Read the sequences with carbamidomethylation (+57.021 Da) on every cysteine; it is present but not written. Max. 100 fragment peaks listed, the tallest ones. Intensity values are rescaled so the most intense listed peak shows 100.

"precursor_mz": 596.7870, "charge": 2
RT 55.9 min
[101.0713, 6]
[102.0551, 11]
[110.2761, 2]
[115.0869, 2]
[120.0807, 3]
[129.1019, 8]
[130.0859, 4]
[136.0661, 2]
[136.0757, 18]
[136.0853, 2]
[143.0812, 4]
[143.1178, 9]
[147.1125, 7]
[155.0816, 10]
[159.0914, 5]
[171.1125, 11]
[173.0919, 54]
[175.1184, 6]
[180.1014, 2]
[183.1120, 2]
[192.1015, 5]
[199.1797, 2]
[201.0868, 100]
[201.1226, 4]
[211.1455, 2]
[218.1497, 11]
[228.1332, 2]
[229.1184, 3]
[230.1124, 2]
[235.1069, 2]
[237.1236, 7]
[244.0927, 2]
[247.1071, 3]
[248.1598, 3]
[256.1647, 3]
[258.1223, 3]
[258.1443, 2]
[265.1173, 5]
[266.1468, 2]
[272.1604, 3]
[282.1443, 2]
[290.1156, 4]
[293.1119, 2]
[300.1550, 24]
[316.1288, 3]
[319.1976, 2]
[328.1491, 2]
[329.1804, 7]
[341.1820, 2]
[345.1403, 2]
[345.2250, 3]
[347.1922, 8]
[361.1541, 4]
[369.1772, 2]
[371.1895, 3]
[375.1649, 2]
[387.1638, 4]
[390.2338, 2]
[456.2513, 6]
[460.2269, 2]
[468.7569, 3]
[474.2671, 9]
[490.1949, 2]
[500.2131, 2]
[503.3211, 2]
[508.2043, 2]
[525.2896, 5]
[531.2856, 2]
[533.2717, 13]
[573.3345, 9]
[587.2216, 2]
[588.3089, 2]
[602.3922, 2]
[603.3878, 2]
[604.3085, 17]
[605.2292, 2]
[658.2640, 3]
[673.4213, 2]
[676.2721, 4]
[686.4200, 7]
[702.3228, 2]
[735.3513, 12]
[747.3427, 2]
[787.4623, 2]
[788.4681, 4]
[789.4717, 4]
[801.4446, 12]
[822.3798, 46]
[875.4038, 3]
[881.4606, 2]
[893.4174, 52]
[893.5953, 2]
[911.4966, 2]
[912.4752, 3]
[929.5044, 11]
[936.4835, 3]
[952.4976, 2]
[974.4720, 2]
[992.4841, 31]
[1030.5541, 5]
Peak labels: [(102.06, "imm E"), (129.10, "y1-H2O"), (130.09, "y1-NH3"), (143.12, "internal-VA-CO"), (147.11, "y1"), (159.09, "imm W"), (171.11, "internal-VA"), (173.09, "a2"), (201.09, "b2"), (201.12, "y2-NH3"), (218.15, "y2"), (229.12, "internal-EV"), (258.12, "internal-AW"), (258.14, "internal-VAS"), (272.16, "a3"), (282.14, "b3-H2O"), (290.12, "internal-ASM"), (300.16, "b3"), (316.13, "internal-WE"), (329.18, "y3-H2O"), (347.19, "y3"), (361.15, "internal-ASMA"), (371.19, "b4"), (387.16, "internal-AWE"), (533.27, "y4"), (604.31, "y5"), (735.35, "y6"), (822.38, "y7"), (875.40, "y8-H2O"), (893.42, "y8"), (974.47, "y9-H2O"), (992.48, "y9")]
Peptide call: AEVASMAWEAK [confident]
Mods: none
Elemental formula: C52H81N13O17S
Bond coverage: 9 of 10
Source protein: Uncharacterized protein (Mp_3g14860, A0AAF6B0W9)
Species: Marchantia polymorpha
Residues the ladder does not order: A1-E2
Further peaks fit a co-eluting peptide: YTQDLVEAVR (2+), giving y1 175.12, b2 265.12, y3 345.23, y4 474.27, b4 508.20, y5 573.33, y6 686.42, y7 801.44, y8 929.50, y9 1030.55

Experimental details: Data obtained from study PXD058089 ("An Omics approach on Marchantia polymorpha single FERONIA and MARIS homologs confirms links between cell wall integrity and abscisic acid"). Material from Marchantia polymorpha was analysed. Experimental condition: run type: fraction series; material: thallus with rhizoids; pooled conditions: Tak-1, Tak-2, Mpfer-1, Mpmri-1; extract: strong cation exchange fractionation; fraction: SCX fraction 5. Digestion enzyme: trypsin. The fragmentation method was HCD, and the measurements were made on Q Exactive Plus.